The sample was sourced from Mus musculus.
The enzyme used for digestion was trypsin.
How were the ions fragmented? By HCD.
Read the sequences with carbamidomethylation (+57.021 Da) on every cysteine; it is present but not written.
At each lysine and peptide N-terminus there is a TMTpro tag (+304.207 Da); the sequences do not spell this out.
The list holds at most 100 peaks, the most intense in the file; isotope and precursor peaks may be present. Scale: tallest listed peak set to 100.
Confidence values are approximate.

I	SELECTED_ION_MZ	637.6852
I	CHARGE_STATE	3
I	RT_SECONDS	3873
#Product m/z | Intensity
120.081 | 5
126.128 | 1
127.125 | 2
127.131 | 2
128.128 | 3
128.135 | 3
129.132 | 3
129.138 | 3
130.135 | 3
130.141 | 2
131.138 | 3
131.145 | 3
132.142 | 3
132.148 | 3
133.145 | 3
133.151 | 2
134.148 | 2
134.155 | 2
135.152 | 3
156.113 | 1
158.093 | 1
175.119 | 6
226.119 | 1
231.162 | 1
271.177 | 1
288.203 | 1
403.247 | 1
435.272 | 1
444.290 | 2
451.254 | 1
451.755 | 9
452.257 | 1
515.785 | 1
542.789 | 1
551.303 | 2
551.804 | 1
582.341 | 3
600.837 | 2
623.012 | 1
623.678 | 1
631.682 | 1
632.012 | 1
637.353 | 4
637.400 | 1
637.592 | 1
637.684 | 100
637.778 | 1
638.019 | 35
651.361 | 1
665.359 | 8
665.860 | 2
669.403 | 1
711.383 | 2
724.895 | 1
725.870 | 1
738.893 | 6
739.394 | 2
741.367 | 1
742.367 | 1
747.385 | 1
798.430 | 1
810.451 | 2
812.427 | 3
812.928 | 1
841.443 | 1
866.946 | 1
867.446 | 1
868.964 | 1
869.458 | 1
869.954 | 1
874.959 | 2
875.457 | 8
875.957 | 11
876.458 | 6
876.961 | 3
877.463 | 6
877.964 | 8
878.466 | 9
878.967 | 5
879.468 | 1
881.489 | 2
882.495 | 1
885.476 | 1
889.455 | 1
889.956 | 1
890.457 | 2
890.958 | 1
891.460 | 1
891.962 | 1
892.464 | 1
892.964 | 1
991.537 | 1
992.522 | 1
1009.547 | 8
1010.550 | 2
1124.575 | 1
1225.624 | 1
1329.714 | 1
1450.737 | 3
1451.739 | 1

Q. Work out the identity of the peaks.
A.
m/z 175.119: y1+
m/z 288.203: y2+
m/z 435.272: y3+
m/z 582.341: y4+
m/z 711.383: y5+
m/z 810.451: y6+
m/z 881.489: y7+
m/z 1009.547: y8+
m/z 1124.575: y9+
m/z 1225.624: y10+
m/z 1450.737: y12+
m/z 725.870: y12++
m/z 231.162: b1++
m/z 451.755: b5++
m/z 515.785: b6++
m/z 551.303: b7++
m/z 600.837: b8++
m/z 1329.714: b9+
m/z 665.359: b9++
m/z 738.893: b10++
m/z 812.427: b11++
m/z 868.964: b12++
m/z 158.093: y1-NH3+
m/z 271.177: y2-NH3+
m/z 991.537: y8-H2O+
m/z 992.522: y8-NH3+
m/z 669.403: b3-NH3+
m/z 885.476: b5-NH3+
m/z 542.789: b7-NH3++
m/z 631.682: prec-H2O+++
m/z 637.684: prec+++
m/z 226.119: PQ internal
m/z 120.081: imm. F
m/z 126.128: tag reporter
m/z 127.125: tag reporter
m/z 127.131: tag reporter
m/z 128.128: tag reporter
m/z 128.135: tag reporter
m/z 129.132: tag reporter
m/z 129.138: tag reporter
m/z 130.135: tag reporter
m/z 130.141: tag reporter
m/z 131.138: tag reporter
m/z 131.145: tag reporter
m/z 132.142: tag reporter
m/z 132.148: tag reporter
m/z 133.145: tag reporter
m/z 133.151: tag reporter
m/z 134.148: tag reporter
m/z 134.155: tag reporter
m/z 135.152: tag reporter
m/z 452.257: b5++ 13C
m/z 551.804: b7++ 13C
m/z 632.012: prec-H2O+++ 13C
m/z 638.019: prec+++ 13C
m/z 665.860: b9++ 13C
m/z 739.394: b10++ 13C
m/z 812.928: b11++ 13C
m/z 869.458: b12++ 13C
m/z 869.954: b12++ 13C2
m/z 882.495: y7+ 13C
m/z 1010.550: y8+ 13C
m/z 1451.739: y12+ 13C

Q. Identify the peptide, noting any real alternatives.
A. RPQTDQAVEFFIR (very strong)